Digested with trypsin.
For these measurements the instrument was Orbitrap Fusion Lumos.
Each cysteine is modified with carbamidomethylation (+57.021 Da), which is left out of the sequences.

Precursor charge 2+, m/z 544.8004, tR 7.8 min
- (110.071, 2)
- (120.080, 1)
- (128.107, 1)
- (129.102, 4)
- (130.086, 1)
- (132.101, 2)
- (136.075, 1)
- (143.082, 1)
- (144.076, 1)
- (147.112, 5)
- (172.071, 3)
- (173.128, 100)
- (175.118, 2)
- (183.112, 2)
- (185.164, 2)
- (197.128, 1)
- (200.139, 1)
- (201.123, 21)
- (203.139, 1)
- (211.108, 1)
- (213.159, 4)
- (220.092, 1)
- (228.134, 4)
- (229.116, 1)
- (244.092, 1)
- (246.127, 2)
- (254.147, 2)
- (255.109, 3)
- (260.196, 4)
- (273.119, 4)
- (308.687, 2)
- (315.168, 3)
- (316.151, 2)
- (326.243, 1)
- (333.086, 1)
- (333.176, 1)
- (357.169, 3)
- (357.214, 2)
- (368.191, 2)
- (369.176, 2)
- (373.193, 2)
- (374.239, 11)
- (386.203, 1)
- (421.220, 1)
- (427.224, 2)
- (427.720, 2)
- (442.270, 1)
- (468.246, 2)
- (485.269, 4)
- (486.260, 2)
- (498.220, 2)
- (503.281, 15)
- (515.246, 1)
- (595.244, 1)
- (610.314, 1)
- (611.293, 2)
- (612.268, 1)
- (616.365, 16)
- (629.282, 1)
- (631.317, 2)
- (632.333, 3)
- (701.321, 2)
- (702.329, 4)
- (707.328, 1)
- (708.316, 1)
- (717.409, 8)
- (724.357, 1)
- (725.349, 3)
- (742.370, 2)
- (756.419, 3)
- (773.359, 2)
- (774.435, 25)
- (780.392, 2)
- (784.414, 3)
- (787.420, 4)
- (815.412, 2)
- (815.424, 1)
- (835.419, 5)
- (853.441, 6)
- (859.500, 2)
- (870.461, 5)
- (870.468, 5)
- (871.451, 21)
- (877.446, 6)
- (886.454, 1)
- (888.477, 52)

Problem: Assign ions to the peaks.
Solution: 129.10: y1-H2O+, 130.09: y1-NH3+, 144.08: int. NG-CO, 147.11: y1+, 172.07: int. NG, 173.13: a2+, 183.11: b2-H2O+, 200.14: int. LN-CO, 201.12: b2+, 228.13: int. LN, 244.09: int. EN, 255.11: int. NGT-H2O, 260.20: y2+, 273.12: int. NGT, 308.69: y5++, 315.17: b3+, 357.21: y3-NH3+, 374.24: y3+, 386.20: int. LNGT, 485.27: y4-H2O+, 503.28: y4+, 616.37: y5+, 717.41: y6+, 756.42: y7-H2O+, 774.44: y7+, 870.47: y8-H2O+, 871.45: y8-NH3+, 888.48: y8+

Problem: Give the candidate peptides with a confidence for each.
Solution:
- SLNGTIENLK | 99%

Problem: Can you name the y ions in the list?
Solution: y1, y2, y3, y4, y5, y6, y7 and y8.

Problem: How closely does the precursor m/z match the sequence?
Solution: Calculated m/z 544.8009 implies an error of -1.0 ppm.